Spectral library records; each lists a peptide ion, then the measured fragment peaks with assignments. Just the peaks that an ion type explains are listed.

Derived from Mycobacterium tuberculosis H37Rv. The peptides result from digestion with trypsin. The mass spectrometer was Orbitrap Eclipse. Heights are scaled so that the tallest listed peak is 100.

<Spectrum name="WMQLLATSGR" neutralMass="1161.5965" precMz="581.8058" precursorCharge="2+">
<mz>159.092 175.119 199.181 227.175 232.142 260.107 290.133 318.128 319.172 373.191 414.242 420.220 429.161 446.186 491.259 542.248 573.295 604.343 717.427 827.478 828.459 845.486 976.524</mz>
<intensity>32 7 5 5 4 5 30 17 7 4 11 19 8 17 55 6 15 68 66 7 18 100 38</intensity>
<ann>"Imm-W" "y1" "internal LL-CO" "internal LL" "y2" "internal MQ" "a2" "b2" "y3" "internal MQL" "y8-H2O^2" "y4" "b3-NH3" "b3" "y5" "b4-NH3" "precursor-NH3^2" "y6" "y7" "y8-H2O" "y8-NH3" "y8" "y9"</ann>
</Spectrum>
How sure: 99%

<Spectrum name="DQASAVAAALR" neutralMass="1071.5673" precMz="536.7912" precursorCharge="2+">
<mz>157.133 158.092 171.113 175.119 185.129 226.082 227.066 244.093 256.166 258.145 288.204 315.130 359.241 384.152 430.278 455.192 501.315 600.383 671.420 758.451 811.476 829.488</mz>
<intensity>7 4 6 18 5 10 15 65 7 5 5 17 5 7 13 6 40 44 38 83 5 100</intensity>
<ann>"internal AL-CO" "y1-NH3" "internal AV" "y1" "internal AL" "b2-H2O" "b2-NH3" "b2" "internal AAL" "internal SAV" "y2" "b3" "y3" "b4-H2O" "y4" "b5-H2O" "y5" "y6" "y7" "y8" "y9-H2O" "y9"</ann>
</Spectrum>
How sure: 99%